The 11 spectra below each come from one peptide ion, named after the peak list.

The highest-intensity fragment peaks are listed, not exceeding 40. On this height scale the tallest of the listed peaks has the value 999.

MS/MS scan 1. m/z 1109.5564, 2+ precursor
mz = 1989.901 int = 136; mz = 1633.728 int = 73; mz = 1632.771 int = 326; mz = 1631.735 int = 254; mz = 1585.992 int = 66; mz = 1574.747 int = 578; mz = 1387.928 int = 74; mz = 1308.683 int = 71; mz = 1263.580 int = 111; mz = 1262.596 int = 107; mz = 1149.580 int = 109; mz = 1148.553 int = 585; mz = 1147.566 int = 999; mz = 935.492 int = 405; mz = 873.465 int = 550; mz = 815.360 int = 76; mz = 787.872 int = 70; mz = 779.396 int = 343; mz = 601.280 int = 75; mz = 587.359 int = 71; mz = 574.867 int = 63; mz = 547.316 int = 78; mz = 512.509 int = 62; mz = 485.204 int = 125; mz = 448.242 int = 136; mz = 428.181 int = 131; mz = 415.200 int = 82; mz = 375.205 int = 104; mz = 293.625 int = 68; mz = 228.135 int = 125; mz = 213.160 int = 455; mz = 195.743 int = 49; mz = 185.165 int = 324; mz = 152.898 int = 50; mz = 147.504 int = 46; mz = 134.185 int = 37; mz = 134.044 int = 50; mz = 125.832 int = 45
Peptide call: LVINFGPSQDPDGVTMVDSVK
Reliability: very likely
Chemical formula: C97H156N24O33S; Intensity explained: 59%; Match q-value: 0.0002; Protein's organism: Trichoplusia ni
Explained peaks: [(185.17, "a2"), (213.16, "b2"), (228.14, "IN internal"), (375.21, "INF internal"), (428.18, "PSQD internal"), (448.24, "y4"), (547.32, "y5"), (587.36, "b5"), (779.40, "y7"), (787.87, "y15 2+"), (935.49, "y9"), (1147.57, "y11"), (1262.60, "y12"), (1574.75, "y15"), (1631.74, "y16")]

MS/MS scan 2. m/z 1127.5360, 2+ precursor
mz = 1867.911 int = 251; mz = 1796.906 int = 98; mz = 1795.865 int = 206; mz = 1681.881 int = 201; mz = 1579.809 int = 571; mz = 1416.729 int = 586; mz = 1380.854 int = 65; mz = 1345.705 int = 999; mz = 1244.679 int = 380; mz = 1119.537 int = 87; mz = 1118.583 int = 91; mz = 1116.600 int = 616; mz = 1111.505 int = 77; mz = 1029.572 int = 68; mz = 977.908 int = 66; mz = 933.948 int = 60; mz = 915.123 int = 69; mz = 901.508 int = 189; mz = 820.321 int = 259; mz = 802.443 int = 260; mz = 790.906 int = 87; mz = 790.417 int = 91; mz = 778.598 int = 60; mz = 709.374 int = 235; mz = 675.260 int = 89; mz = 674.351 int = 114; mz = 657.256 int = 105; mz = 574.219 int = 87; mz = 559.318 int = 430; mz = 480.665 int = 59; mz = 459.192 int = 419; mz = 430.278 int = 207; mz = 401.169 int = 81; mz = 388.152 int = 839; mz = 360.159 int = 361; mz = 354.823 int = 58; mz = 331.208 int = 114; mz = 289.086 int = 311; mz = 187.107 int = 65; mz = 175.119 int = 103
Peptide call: (ac)-MDVADTYATQSQVKDEVGVR
Reliability: near certain
Chemical formula: C94H152N26O36S; Intensity explained: 83%; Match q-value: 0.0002
Explained peaks: [(175.12, "y1"), (289.09, "b2"), (331.21, "y3"), (360.16, "a3"), (388.15, "b3"), (401.17, "DVAD internal"), (430.28, "y4"), (459.19, "b4"), (559.32, "y5"), (574.22, "b5"), (657.26, "b6-H2O"), (674.35, "y6"), (675.26, "b6"), (790.42, "y14 2+"), (802.44, "y7"), (820.32, "b7-H2O"), (901.51, "y8"), (933.95, "y17 2+"), (1029.57, "y9"), (1116.60, "y10"), (1244.68, "y11"), (1345.71, "y12"), (1416.73, "y13"), (1579.81, "y14"), (1795.87, "y16")]

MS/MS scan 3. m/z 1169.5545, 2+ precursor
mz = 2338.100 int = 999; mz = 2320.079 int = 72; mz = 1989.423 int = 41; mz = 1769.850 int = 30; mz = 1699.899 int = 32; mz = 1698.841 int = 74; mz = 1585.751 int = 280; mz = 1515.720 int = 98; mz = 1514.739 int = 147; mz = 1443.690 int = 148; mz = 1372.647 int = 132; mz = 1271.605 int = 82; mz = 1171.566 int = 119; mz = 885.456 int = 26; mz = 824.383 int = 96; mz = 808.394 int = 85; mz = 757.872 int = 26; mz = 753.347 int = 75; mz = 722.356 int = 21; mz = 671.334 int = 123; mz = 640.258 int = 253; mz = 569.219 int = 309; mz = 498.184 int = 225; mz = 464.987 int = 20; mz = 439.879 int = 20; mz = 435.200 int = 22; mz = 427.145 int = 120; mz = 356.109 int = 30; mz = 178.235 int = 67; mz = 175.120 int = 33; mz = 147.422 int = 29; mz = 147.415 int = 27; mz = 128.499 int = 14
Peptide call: (pyro)-QDEAAAALAAATTPQHHHVMER
Reliability: near certain
Chemical formula: C98H152N32O33S; Intensity explained: 85%; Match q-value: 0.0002; Protein's organism: Trichoplusia ni
Explained peaks: [(175.12, "y1"), (356.11, "b3"), (427.15, "b4"), (435.20, "y3"), (498.18, "b5"), (569.22, "b6"), (640.26, "b7"), (671.33, "y5"), (722.36, "y12 2+"), (753.35, "b8"), (757.87, "y13 2+"), (808.39, "y6"), (824.38, "b9"), (885.46, "y16 2+"), (1271.61, "y10"), (1372.65, "y11"), (1443.69, "y12"), (1514.74, "y13"), (1585.75, "y14"), (1698.84, "y15"), (2338.10, "precursor")]

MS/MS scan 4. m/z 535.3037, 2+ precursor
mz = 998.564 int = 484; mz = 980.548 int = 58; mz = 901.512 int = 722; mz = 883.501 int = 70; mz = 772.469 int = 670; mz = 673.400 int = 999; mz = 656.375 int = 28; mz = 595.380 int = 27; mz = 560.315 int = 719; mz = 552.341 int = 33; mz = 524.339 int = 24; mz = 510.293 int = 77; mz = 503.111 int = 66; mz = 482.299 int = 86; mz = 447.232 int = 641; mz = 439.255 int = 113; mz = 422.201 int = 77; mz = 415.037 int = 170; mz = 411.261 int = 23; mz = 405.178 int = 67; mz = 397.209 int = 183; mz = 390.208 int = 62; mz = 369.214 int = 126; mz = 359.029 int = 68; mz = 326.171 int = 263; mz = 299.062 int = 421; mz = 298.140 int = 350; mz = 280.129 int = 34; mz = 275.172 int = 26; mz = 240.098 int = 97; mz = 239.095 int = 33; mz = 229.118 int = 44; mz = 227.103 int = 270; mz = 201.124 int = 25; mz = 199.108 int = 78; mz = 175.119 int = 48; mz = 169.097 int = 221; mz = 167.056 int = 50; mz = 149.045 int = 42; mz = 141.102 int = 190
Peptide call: APEVLLGSQR
Reliability: near certain
Chemical formula: C46H80N14O15; Intensity explained: 85%; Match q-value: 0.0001
Explained peaks: [(141.10, "a2"), (169.10, "b2"), (175.12, "y1"), (199.11, "PE-CO internal"), (201.12, "EV-CO internal"), (227.10, "PE internal"), (229.12, "EV internal"), (280.13, "b3-H2O"), (298.14, "b3"), (326.17, "PEV internal"), (369.21, "a4"), (390.21, "y3"), (397.21, "b4"), (439.26, "PEVL internal"), (447.23, "y4"), (482.30, "a5"), (510.29, "b5"), (552.34, "PEVLL internal"), (560.32, "y5"), (656.38, "y6-NH3"), (673.40, "y6"), (772.47, "y7"), (883.50, "y8-H2O"), (901.51, "y8"), (980.55, "y9-H2O"), (998.56, "y9")]

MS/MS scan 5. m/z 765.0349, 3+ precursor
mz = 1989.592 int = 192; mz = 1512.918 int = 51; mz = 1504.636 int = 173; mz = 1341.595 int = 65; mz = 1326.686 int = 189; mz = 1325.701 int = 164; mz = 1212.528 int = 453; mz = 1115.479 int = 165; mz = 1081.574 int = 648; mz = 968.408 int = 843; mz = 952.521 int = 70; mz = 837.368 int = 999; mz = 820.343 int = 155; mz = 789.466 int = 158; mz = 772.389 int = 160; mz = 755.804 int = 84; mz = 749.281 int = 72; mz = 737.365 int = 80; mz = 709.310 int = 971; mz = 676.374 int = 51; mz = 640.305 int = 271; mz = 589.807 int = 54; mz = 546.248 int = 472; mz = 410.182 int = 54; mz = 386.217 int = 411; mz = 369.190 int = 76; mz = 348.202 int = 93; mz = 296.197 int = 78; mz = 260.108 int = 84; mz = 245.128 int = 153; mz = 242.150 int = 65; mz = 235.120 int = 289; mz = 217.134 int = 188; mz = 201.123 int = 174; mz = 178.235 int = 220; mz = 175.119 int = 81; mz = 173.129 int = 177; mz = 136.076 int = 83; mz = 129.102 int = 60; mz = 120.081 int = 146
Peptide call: VTLQPHIYEPFMQYC(cam)PNR
Reliability: near certain
Chemical formula: C104H153N27O28S2; Intensity explained: 85%; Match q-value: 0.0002; Protein's organism: Trichoplusia ni
Explained peaks: [(120.08, "imm(F)"), (136.08, "imm(Y)"), (173.13, "a2"), (175.12, "y1"), (201.12, "b2"), (217.13, "PF-CO internal"), (235.12, "PH internal"), (242.15, "LQ internal"), (245.13, "PF internal"), (260.11, "MQ internal"), (296.20, "b3-H2O"), (348.20, "PHI internal"), (369.19, "y3-NH3"), (386.22, "y3"), (546.25, "y4"), (589.81, "b10 2+"), (676.37, "b6"), (709.31, "y5"), (737.37, "PHIYEP internal"), (789.47, "b7"), (820.34, "y6-NH3"), (837.37, "y6"), (952.52, "b8"), (968.41, "y7"), (1081.57, "b9"), (1115.48, "y8"), (1212.53, "y9"), (1325.70, "b11"), (1341.60, "y10"), (1504.64, "y11")]

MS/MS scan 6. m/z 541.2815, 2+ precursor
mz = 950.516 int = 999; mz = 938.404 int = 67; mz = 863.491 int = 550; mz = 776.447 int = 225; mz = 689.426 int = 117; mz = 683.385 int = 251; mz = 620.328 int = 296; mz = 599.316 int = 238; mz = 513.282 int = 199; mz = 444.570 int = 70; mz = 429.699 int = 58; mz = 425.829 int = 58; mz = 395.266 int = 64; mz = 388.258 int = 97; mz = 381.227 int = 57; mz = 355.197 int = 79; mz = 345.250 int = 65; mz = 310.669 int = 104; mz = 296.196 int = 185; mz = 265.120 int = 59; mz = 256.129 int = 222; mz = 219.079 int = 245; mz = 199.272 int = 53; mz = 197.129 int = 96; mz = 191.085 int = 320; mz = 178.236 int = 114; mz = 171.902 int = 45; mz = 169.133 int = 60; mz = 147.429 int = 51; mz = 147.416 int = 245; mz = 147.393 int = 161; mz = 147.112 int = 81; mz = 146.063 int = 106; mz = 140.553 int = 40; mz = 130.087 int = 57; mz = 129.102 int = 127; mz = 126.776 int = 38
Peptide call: MSSSSTLLQK
Reliability: near certain
Chemical formula: C44H80N12O17S; Intensity explained: 48%; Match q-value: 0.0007; Protein's organism: Trichoplusia ni
Explained peaks: [(129.10, "y1-H2O"), (130.09, "y1-NH3"), (147.11, "y1"), (191.09, "a2"), (219.08, "b2"), (388.26, "y3"), (689.43, "y6"), (776.45, "y7"), (863.49, "y8"), (950.52, "y9")]

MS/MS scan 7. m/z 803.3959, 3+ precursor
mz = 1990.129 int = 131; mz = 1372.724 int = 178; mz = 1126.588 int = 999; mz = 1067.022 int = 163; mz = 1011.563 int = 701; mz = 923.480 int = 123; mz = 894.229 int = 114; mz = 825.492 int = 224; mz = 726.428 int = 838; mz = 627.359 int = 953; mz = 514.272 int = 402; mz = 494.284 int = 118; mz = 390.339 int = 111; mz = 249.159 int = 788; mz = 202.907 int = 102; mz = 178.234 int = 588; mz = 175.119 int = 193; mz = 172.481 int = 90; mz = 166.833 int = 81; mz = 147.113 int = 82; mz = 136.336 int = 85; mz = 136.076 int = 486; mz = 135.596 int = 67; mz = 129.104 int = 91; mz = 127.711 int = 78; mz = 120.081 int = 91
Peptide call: IYDGDDKTQFVDGEVVLTTHR
Reliability: very likely
Chemical formula: C105H162N28O37; Intensity explained: 74%; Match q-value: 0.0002; Protein's organism: Trichoplusia ni
Explained peaks: [(120.08, "imm(F)"), (136.08, "imm(Y)"), (175.12, "y1"), (249.16, "a2"), (514.27, "y4"), (627.36, "y5"), (726.43, "y6"), (825.49, "y7"), (1011.56, "y9"), (1126.59, "y10"), (1372.72, "y12")]

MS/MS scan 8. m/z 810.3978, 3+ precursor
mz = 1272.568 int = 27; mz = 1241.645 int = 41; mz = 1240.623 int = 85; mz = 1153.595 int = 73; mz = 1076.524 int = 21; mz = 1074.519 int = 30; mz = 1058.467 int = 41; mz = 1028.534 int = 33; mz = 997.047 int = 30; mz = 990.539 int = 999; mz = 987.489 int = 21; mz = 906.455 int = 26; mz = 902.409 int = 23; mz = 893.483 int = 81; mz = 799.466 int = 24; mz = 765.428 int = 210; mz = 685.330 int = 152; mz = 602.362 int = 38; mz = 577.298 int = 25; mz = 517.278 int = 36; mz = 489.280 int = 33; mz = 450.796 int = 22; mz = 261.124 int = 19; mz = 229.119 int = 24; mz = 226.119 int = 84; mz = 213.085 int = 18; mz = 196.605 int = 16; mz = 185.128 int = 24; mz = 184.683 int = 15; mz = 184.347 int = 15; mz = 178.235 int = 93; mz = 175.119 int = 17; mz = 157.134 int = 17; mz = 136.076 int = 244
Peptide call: LDTGPTTTDSSLSYPQYLNTVR
Reliability: very likely
Chemical formula: C105H165N27O39; Intensity explained: 75%; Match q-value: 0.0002; Protein's organism: Trichoplusia ni
Explained peaks: [(136.08, "imm(Y)"), (175.12, "y1"), (226.12, "PQ internal"), (229.12, "b2"), (261.12, "YP internal"), (489.28, "y4"), (577.30, "y9 2+"), (602.36, "y5"), (765.43, "y6"), (893.48, "y7"), (902.41, "b9"), (990.54, "y8"), (1058.47, "b11-H2O"), (1153.60, "y9"), (1240.62, "y10")]

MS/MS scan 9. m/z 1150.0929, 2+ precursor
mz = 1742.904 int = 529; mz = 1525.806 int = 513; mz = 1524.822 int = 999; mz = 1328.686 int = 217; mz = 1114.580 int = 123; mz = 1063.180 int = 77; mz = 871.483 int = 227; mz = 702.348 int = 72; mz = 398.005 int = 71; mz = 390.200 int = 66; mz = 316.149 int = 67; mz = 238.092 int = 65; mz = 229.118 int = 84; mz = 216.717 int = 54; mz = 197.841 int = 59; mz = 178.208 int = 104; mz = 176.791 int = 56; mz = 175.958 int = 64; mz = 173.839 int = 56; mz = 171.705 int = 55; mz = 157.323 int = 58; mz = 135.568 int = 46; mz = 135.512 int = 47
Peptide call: DLSQISMPVTINEPLNMLQR
Reliability: very likely
Chemical formula: C98H167N27O32S2; Intensity explained: 61%; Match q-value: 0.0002
Explained peaks: [(229.12, "b2"), (316.15, "b3"), (871.48, "y7"), (1114.58, "y9"), (1328.69, "y11"), (1524.82, "y13"), (1742.90, "y15")]

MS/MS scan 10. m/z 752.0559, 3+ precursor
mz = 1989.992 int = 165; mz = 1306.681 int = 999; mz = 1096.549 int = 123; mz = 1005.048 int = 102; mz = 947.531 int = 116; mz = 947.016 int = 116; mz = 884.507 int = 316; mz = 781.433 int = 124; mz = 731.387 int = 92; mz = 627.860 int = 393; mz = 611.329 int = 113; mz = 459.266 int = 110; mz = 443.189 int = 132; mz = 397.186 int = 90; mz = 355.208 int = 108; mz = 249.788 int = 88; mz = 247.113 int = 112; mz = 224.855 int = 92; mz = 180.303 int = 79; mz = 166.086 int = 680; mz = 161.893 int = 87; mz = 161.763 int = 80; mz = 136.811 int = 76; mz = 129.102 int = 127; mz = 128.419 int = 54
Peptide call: VM(ox)DPFTIKPLDEAAVQQHAK
Reliability: very likely
Chemical formula: C100H160N26O31S; Intensity explained: 40%; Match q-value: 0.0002; Protein's organism: Trichoplusia ni
Explained peaks: [(129.10, "y1-H2O"), (247.11, "b2"), (355.21, "y3"), (611.33, "y5"), (781.43, "y7"), (947.02, "y17 2+"), (1096.55, "y10"), (1306.68, "y12")]

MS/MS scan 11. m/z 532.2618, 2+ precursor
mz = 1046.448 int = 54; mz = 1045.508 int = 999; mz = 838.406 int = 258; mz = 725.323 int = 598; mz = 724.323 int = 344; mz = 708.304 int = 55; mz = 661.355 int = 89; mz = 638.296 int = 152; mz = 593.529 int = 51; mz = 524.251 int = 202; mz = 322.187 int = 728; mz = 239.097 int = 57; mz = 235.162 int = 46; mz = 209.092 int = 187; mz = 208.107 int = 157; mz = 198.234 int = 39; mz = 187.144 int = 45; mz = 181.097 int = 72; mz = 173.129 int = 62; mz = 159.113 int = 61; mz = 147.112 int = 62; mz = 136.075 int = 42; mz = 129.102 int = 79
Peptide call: QPLSNSDFR
Reliability: near certain
Chemical formula: C45H70N14O16; Intensity explained: 60%; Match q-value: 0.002; Protein's organism: Trichoplusia ni
Explained peaks: [(208.11, "b2-H2O"), (209.09, "b2-NH3"), (322.19, "y2"), (524.25, "y4"), (638.30, "y5"), (708.30, "y6-NH3"), (724.32, "b7-H2O"), (725.32, "y6"), (838.41, "y7")]

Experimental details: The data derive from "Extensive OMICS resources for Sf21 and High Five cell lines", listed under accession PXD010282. Organisms in this study: Spodoptera frugiperda and Trichoplusia ni. The digestion used trypsin. These are deconvoluted peaks, so an ion of higher charge, the precursor included, can appear at its 1+ m/z.